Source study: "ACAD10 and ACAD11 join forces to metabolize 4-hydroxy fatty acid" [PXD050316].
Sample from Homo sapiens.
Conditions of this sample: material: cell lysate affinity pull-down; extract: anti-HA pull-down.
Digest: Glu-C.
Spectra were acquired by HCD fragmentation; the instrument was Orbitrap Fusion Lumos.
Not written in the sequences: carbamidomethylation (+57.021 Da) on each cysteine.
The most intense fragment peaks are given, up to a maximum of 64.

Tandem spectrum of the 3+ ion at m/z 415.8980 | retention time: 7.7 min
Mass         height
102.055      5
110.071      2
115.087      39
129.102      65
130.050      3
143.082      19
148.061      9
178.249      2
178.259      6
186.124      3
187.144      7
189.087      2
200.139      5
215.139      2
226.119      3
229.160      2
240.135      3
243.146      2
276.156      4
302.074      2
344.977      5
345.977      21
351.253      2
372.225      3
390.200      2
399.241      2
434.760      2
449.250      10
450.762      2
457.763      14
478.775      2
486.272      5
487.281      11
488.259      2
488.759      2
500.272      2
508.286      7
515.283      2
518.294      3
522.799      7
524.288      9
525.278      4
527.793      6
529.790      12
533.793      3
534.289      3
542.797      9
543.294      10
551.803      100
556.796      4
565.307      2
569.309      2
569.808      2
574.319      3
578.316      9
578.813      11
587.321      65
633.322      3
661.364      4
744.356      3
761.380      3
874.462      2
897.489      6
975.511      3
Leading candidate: AAKTIQDKNKE
ID confidence: 99%
Alternative assignments: nothing close
Modifications: none; Elemental formula: C52H92N16O19; Monoisotopic mass: 1244.6725 Da; Error: -0.2 ppm; Cleavages seen: 9 of 10; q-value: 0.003; Organism: Homo sapiens; Observed mass: 1244.672 Da; Residues whose order the peaks leave open: none
Assignments: y1 at 148.061 | y2 at 276.156 | y3 at 390.200 | y4 at 518.294 | y5 at 633.322 | y6 at 761.380 | y7 at 874.462 | y8 at 975.511 | y8++ at 488.259 | b2 at 143.082 | b4 at 372.225 | y1-H2O at 130.050 | y6-NH3 at 744.356 | a2 at 115.087 | imm. E at 102.055 | y8++ isotope at 488.759